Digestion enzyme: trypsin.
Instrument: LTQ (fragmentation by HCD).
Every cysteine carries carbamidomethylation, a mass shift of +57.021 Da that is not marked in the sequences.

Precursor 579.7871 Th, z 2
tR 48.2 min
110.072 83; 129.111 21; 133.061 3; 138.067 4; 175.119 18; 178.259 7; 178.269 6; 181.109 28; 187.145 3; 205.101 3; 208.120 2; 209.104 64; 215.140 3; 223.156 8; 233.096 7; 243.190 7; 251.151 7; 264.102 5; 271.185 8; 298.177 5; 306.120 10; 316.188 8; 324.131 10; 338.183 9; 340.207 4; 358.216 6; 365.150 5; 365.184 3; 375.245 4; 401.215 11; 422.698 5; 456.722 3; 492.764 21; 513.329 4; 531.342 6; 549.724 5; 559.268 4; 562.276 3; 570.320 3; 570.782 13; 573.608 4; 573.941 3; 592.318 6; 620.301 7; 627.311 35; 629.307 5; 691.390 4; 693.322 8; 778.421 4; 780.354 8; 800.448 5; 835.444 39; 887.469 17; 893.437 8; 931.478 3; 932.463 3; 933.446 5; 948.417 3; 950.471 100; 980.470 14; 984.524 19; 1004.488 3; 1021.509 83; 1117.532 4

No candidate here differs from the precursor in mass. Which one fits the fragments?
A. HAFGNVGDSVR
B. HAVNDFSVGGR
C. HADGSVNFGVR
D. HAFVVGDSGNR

Answer C: HADGSVNFGVR.

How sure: 99%
Peaks accounted for: 110.072 is imm H | 175.119 is y1 | 181.109 is a2 | 209.104 is b2 | 306.120 is b3-H2O | 324.131 is b3 | 570.782 is precursor-H2O++ | 592.318 is y5 | 691.390 is y6 | 778.421 is y7 | 835.444 is y8 | 932.463 is y9-H2O | 933.446 is y9-NH3 | 950.471 is y9 | 1004.488 is y10-NH3 | 1021.509 is y10